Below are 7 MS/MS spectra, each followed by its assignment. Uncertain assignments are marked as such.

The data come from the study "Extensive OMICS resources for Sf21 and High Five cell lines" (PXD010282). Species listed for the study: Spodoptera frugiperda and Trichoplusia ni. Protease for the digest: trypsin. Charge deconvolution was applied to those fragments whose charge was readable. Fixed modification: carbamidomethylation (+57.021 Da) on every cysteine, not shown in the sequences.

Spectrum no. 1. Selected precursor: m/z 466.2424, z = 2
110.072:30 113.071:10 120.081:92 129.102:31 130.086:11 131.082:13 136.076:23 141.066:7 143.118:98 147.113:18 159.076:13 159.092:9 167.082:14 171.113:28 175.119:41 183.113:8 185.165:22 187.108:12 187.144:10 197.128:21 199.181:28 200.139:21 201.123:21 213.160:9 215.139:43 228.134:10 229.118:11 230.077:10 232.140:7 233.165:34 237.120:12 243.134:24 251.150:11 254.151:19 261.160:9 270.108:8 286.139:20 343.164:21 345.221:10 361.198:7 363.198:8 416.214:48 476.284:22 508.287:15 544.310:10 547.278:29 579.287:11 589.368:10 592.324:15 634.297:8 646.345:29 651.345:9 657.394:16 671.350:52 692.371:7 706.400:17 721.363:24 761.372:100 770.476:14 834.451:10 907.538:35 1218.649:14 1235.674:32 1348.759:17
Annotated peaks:
* 143.118 = a2
* 159.092 = imm W
* 171.113 = b2
* 175.119 = y1
* 286.139 = b3
* 361.198 = y2
* 547.278 = y3
* 646.345 = y4
* 761.372 = y5
Leading candidate: AVDVWWR, 0.80; or something unlisted, 0.20

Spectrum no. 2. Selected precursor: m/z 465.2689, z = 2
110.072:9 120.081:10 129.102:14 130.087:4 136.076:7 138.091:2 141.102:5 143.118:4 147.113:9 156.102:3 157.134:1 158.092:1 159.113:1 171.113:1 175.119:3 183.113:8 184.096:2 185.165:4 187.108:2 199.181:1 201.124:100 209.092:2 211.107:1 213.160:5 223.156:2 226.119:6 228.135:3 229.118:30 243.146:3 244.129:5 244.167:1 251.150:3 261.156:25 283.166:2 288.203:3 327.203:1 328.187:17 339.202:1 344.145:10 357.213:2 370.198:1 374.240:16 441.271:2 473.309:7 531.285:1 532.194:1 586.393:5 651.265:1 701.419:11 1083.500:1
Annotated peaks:
* 129.102 = y1-H2O
* 130.087 = y1-NH3
* 147.113 = y1
* 185.165 = int(LV-CO)
* 201.124 = a2
* 211.107 = b2-H2O
* 213.160 = int(LV)
* 228.135 = int(IN)
* 229.118 = b2
* 243.146 = y2-H2O
* 244.129 = y2-NH3
* 261.156 = y2
* 327.203 = int(VIN)
* 328.187 = int(DLV)
* 344.145 = b3
* 357.213 = y3-NH3
* 374.240 = y3
* 441.271 = int(LDLV)
* 473.309 = y4
* 586.393 = y5
* 701.419 = y6
Leading candidate: DLDLVINK, 0.98
Elemental formula: C41H72N10O14
Calculated monoisotopic mass: 928.5229 Da
Explained intensity: 76%
Order not shown by the fragments: D1-L2

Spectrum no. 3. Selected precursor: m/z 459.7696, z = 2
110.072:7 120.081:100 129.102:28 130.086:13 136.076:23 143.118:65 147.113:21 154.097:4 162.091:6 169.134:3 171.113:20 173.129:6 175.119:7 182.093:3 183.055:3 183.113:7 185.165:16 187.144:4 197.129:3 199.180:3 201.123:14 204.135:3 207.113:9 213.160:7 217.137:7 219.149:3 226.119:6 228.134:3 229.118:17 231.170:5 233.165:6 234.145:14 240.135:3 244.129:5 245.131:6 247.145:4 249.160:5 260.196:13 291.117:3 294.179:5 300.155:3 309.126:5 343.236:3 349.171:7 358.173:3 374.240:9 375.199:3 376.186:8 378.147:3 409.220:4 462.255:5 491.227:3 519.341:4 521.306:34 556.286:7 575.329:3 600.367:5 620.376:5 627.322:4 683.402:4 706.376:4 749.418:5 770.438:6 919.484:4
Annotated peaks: no assignments
Leading candidate: unassigned

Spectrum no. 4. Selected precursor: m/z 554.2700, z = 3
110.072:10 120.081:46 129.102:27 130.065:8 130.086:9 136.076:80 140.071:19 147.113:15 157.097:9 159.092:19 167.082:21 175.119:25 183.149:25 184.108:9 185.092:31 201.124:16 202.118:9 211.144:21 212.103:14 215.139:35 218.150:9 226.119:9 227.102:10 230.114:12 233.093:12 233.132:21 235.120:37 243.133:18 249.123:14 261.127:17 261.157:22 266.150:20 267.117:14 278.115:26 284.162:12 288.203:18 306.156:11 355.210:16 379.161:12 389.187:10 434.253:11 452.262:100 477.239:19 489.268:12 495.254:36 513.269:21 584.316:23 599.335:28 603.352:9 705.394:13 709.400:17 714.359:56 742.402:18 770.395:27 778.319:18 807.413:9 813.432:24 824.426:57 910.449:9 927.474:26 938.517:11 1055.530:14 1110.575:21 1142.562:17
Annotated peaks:
* 129.102 = y1-H2O
* 130.086 = y1-NH3
* 147.113 = y1
* 159.092 = imm W
* 261.157 = y2
* 513.269 = b4
* 584.316 = b5
* 742.402 = a6
* 770.395 = b6
* 778.319 = y6
Leading candidate: RQEVAWIPEMCNK, 0.90
Elemental formula: C71H113N21O21S2
Calculated monoisotopic mass: 1659.7861 Da
Explained intensity: 15%
Order not shown by the fragments: R1-V4, P8-C11

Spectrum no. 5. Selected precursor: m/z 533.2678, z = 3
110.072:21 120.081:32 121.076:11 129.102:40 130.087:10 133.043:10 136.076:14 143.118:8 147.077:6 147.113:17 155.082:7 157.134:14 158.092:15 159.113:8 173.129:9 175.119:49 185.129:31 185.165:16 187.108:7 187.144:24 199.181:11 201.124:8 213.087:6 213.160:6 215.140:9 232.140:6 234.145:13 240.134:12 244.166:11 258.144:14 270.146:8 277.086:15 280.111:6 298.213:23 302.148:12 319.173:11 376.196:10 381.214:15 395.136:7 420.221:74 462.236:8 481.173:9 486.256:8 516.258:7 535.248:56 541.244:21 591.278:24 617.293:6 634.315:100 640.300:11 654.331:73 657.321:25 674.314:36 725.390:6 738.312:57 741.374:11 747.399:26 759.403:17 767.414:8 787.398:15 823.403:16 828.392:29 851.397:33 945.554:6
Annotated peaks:
* 120.081 = imm F
* 158.092 = y1-NH3
* 175.119 = y1
* 185.165 = int(IV-CO)
* 213.160 = int(IV)
* 232.140 = y2
* 240.134 = b2-H2O
* 258.144 = b2
* 277.086 = int(EM[Oxidation])
* 302.148 = y3-NH3
* 319.173 = y3
* 420.221 = y4
* 462.236 = b4
* 481.173 = int(GFEM[Oxidation])
* 535.248 = y5
* 591.278 = b5
* 617.293 = y6-NH3
* 634.315 = y6
* 674.314 = b6-CH4SO
* 738.312 = b6
* 747.399 = y7
* 787.398 = b7-CH4SO
* 823.403 = a7
* 851.397 = b7
Leading candidate: KEGFEM[Oxidation]IIVDTSGR, 0.99
Elemental formula: C68H112N18O24S
Calculated monoisotopic mass: 1596.7818 Da
Explained intensity: 52%
Order not shown by the fragments: K1-E2, G3-F4

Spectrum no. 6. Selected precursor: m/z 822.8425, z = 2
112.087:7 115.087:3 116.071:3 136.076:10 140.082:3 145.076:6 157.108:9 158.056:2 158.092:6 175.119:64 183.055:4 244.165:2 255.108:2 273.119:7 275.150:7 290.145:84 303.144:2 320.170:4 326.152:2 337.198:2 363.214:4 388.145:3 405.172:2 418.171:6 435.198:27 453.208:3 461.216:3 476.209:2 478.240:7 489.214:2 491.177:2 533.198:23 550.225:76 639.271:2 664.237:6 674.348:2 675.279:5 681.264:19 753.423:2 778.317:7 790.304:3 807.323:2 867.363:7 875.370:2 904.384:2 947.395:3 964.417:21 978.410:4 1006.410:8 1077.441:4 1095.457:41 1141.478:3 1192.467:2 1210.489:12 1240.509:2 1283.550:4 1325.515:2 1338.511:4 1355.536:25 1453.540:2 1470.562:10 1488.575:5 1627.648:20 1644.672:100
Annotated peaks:
* 112.087 = imm R-NH3
* 136.076 = imm Y
* 157.108 = y1-H2O
* 158.092 = y1-NH3
* 175.119 = y1
* 273.119 = y2-NH3
* 290.145 = y2
* 303.144 = b2-NH3
* 320.170 = b2
* 326.152 = int(MPP)
* 388.145 = y3-NH3
* 405.172 = y3
* 418.171 = b3-NH3
* 435.198 = b3
* 476.209 = y4
* 489.214 = int(PPMY)
* 533.198 = b4-NH3
* 550.225 = b4
* 639.271 = y5
* 664.237 = b5-NH3
* 675.279 = int(PPMYAD)
* 681.264 = b5
* 778.317 = b6
* 867.363 = y7
* 875.370 = b7
* 947.395 = y8-NH3
* 964.417 = y8
* 978.410 = a8
* 1006.410 = b8
* 1077.441 = y9-H2O
* 1095.457 = y9
* 1192.467 = y10-H2O
* 1210.489 = y10
* 1240.509 = b10
* 1325.515 = y11
* 1338.511 = b11-NH3
* 1355.536 = b11
* 1453.540 = b12-NH3
* 1470.562 = b12
* 1488.575 = y12
* 1644.672 = prec
Leading candidate: RYDDMPPMYADDR, 0.99
Elemental formula: C69H101N19O24S2
Calculated monoisotopic mass: 1643.6708 Da
Explained intensity: 87%
Order not shown by the fragments: none

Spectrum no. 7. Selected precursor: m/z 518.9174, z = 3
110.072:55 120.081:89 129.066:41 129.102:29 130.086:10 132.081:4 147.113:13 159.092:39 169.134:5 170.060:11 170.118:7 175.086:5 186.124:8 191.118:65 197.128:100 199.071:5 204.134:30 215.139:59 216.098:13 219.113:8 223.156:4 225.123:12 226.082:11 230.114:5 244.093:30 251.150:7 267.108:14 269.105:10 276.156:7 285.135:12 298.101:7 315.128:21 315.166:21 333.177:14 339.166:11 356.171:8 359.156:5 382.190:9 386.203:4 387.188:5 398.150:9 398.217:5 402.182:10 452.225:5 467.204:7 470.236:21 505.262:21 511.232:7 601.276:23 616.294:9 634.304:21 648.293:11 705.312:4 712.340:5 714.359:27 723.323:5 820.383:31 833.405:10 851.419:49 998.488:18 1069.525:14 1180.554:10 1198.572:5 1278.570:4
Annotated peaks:
* 110.072 = imm H
* 120.081 = imm F
* 129.102 = y1-H2O
* 130.086 = y1-NH3
* 147.113 = y1
* 186.124 = y2-H2O
* 191.118 = int(AF-CO)
* 204.134 = y2
* 215.139 = a2
* 216.098 = int(NE-CO)
* 219.113 = int(AF)
* 223.156 = int(HL-CO)
* 225.123 = b2-H2O
* 226.082 = int(NE-H2O)
* 244.093 = int(NE)
* 251.150 = int(HL)
* 267.108 = int(HE)
* 269.105 = int(MH)
* 285.135 = int(FH)
* 315.128 = int(NEA)
* 315.166 = y3-H2O
* 333.177 = y3
* 339.166 = b3-H2O
* 356.171 = int(AFH)
* 382.190 = int(HLM)
* 398.150 = int(MHE)
* 398.217 = int(FHL)
* 452.225 = y4-H2O
* 470.236 = y4
* 511.232 = int(LMHE)
* 601.276 = y5
* 648.293 = y11-NH3 2+
* 714.359 = y6
* 833.405 = y7-H2O
* 851.419 = y7
* 998.488 = y8
* 1069.525 = y9
* 1180.554 = y10-H2O
* 1198.572 = y10
Leading candidate: EINEAFHLMHEGK, 0.99
Elemental formula: C68H103N19O21S
Calculated monoisotopic mass: 1553.7297 Da
Explained intensity: 68%
Order not shown by the fragments: E1-N3